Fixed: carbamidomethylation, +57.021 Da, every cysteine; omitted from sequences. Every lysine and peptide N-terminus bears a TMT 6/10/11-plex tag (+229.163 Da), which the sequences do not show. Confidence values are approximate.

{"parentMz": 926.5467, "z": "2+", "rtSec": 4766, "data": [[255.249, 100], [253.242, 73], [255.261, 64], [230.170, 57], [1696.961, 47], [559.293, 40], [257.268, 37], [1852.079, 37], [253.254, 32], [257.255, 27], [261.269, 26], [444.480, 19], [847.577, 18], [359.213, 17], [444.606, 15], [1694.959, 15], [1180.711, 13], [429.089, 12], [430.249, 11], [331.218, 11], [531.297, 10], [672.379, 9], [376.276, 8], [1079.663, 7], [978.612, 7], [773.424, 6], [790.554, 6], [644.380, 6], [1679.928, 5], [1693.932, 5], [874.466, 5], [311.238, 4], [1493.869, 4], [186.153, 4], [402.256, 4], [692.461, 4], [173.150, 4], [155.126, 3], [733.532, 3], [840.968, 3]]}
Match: EAEITTMGGKK, 99%
Chemical formula: C72[13C]12H145N16[15N]3O24S
Calculated monoisotopic mass: 1851.0744 Da
Error: +2.4 ppm
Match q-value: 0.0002
Protein match: Fatty acid-binding protein, liver-type (A0A3Q2GN34)
Organism: Cyprinodon variegatus
Neutral mass: 1851.079 Da
Order taken from the database: none
Annotated peaks: 230.17 -> tag ion, 559.29 -> b3, 1852.08 -> p, 847.58 -> y4, 359.21 -> b1, 1180.71 -> y7, 430.25 -> b2, 331.22 -> a1, 531.30 -> a3, 672.38 -> b4, 376.28 -> y1, 1079.66 -> y6, 978.61 -> y5, 773.42 -> b5, 790.55 -> y3, 644.38 -> a4, 874.47 -> b6, 1493.87 -> y10, 402.26 -> a2, 733.53 -> y2

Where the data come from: The analysed material came from Cyprinodon variegatus. Experimental condition: run type: fraction series; material: liver; sex: male; TMT mix: 5 ethinyl estradiol 100 ng/L pools and 5 solvent control (DMSO) pools; time: 7 days exposure. The proteins underwent trypsin digestion. Source instrument: LTQ Orbitrap Elite.